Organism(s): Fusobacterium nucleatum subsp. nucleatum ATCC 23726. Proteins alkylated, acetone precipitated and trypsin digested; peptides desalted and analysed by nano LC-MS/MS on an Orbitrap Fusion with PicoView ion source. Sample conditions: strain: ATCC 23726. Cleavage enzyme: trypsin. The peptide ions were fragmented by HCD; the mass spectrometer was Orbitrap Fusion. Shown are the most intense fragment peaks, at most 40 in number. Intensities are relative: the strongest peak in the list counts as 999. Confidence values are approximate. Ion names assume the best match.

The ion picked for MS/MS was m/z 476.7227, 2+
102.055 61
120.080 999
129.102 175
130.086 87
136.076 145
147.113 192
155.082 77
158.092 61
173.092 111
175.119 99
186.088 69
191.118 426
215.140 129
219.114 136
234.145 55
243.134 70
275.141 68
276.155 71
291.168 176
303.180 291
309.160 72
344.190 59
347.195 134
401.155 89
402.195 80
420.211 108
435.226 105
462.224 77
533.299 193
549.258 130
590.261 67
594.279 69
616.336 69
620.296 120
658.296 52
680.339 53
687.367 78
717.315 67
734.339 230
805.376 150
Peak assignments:
m/z 120.080: immonium F
m/z 191.118: a(2)
m/z 734.339: y(7)
m/z 147.113: y(1)
m/z 129.102: y(1)-H2O
m/z 805.376: y(8)
m/z 219.114: b(2)
m/z 347.195: y(3)
m/z 549.258: y(5)
m/z 620.296: y(6)
m/z 130.086: y(1)-NH3
m/z 462.224: y(4)
m/z 276.155: y(2)
m/z 186.088: internal AN
m/z 717.315: y(7)-NH3
m/z 102.055: immonium E
m/z 158.092: internal AN-CO
Candidates: {"FANASDAEK": "secure"}
PTMs: none | Precursor mass error: +1.1 ppm | Explained intensity: 58% | Cleavages seen: 8 of 8 | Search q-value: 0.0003 | Observed mass: 951.431 Da | Order not shown by the fragments: none
Probable co-eluting peptide: EAAM(ox)LEGSK (2+), giving y(2) 234.145, y(3) 291.168, y(4) 420.211, y(5) 533.299, y(6) 680.339